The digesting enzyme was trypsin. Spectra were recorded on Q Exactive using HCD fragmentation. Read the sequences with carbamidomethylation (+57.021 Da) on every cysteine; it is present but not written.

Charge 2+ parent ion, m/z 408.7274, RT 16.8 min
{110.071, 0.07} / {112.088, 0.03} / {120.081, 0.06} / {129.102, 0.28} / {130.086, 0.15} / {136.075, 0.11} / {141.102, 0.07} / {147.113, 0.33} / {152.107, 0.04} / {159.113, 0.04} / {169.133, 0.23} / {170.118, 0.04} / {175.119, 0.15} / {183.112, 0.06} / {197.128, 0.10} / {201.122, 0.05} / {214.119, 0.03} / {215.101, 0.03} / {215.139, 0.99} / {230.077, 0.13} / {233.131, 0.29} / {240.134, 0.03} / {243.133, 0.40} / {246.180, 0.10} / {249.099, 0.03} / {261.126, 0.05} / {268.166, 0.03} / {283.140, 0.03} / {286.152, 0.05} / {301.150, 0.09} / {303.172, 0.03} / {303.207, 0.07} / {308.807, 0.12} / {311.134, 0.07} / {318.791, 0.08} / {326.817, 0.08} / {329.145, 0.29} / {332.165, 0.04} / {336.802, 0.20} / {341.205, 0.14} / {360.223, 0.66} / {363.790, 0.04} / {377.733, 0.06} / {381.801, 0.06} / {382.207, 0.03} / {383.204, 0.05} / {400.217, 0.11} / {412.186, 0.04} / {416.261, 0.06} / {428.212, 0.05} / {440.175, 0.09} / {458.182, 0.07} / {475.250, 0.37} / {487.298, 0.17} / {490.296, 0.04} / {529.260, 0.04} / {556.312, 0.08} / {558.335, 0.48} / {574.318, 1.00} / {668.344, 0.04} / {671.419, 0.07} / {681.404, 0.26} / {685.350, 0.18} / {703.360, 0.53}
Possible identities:
1. LEVDGGVK - confident
Modifications: none
Monoisotopic mass: 815.4389 Da
Precursor mass error: +1.7 ppm
Explained intensity: 58%
Measured neutral mass: 815.440 Da
Stretches of unproven order: none
Peak labels:
{110.071, 0.07} ? / {112.088, 0.03} ? / {120.081, 0.06} ? / {129.102, 0.28} y1-H2O+ / {130.086, 0.15} y1-NH3+ / {136.075, 0.11} ? / {141.102, 0.07} ? / {147.113, 0.33} y1+ / {152.107, 0.04} ? / {159.113, 0.04} ? / {169.133, 0.23} ? / {170.118, 0.04} ? / {175.119, 0.15} ? / {183.112, 0.06} ? / {197.128, 0.10} ? / {201.122, 0.05} ? / {214.119, 0.03} GGV internal / {215.101, 0.03} VD internal / {215.139, 0.99} a2+ / {230.077, 0.13} DGG internal / {233.131, 0.29} ? / {240.134, 0.03} ? / {243.133, 0.40} b2+ / {246.180, 0.10} y2+ / {249.099, 0.03} ? / {261.126, 0.05} ? / {268.166, 0.03} ? / {283.140, 0.03} ? / {286.152, 0.05} ? / {301.150, 0.09} ? / {303.172, 0.03} ? / {303.207, 0.07} ? / {308.807, 0.12} ? / {311.134, 0.07} ? / {318.791, 0.08} ? / {326.817, 0.08} ? / {329.145, 0.29} VDGG internal / {332.165, 0.04} ? / {336.802, 0.20} ? / {341.205, 0.14} ? / {360.223, 0.66} y4+ / {363.790, 0.04} ? / {377.733, 0.06} ? / {381.801, 0.06} ? / {382.207, 0.03} ? / {383.204, 0.05} ? / {400.217, 0.11} parent-NH3++ / {412.186, 0.04} ? / {416.261, 0.06} ? / {428.212, 0.05} ? / {440.175, 0.09} ? / {458.182, 0.07} ? / {475.250, 0.37} y5+ / {487.298, 0.17} ? / {490.296, 0.04} ? / {529.260, 0.04} ? / {556.312, 0.08} y6-H2O+ / {558.335, 0.48} ? / {574.318, 1.00} y6+ / {668.344, 0.04} ? / {671.419, 0.07} ? / {681.404, 0.26} ? / {685.350, 0.18} y7-H2O+ / {703.360, 0.53} y7+